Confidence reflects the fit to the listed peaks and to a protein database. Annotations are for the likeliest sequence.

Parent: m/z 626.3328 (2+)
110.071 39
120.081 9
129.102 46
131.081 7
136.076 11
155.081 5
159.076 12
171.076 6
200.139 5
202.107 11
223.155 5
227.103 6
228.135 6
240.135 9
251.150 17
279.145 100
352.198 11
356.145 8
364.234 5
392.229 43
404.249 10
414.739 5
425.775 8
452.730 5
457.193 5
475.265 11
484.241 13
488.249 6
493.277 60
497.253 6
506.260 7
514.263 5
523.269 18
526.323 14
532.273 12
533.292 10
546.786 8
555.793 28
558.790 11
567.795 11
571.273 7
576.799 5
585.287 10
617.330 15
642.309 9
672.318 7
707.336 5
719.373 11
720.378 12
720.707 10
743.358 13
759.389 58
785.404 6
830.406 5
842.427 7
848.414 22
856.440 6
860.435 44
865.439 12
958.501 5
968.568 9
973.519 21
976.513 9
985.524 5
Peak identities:
404.249 y4
533.292 y5
759.389 y7
860.435 y8
973.519 y9
555.793 y10(2+)
279.145 b2
392.229 b3
493.277 b4
719.373 b6
848.414 b7
976.513 b8
532.273 b9(2+)
567.795 b10(2+)
842.427 y8-H2O
546.786 y10-H2O(2+)
475.265 b4-H2O
830.406 b7-H2O
958.501 b8-H2O
523.269 b9-H2O(2+)
558.790 b10-H2O(2+)
251.150 a2
364.234 a3
617.330 prec-H2O(2+)
131.081 internal-SA-CO
159.076 internal-SA
227.103 internal-PE
352.198 internal-HLT
356.145 internal-PEE
457.193 internal-TPEE
484.241 internal-PEEK
571.273 internal-PEEKS
642.309 internal-PEEKSA
110.071 H immonium
Peptide: (+42.01)-VHLTPEEKSAV (99%)
Modifications: acetylation on the N-terminus
Molecular formula: C55H90N14O19
Precursor mass error: +0.3 ppm
Intensity explained: 71%
Cleavages seen: 9 of 10
Source protein: Hemoglobin subunit beta (HBB, P68871)
Residues: 2-12
Taxon: Homo sapiens
Residues the ladder does not order: P5-E6

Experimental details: The sample under study is from Homo sapiens. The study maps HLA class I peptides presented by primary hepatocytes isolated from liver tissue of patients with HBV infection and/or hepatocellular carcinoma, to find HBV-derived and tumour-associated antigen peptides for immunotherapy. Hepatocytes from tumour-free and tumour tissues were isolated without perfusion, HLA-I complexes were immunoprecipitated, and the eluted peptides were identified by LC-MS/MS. The workflow contained no protease digestion step. Peptides were fragmented with HCD and the spectra were recorded on Orbitrap Fusion Lumos.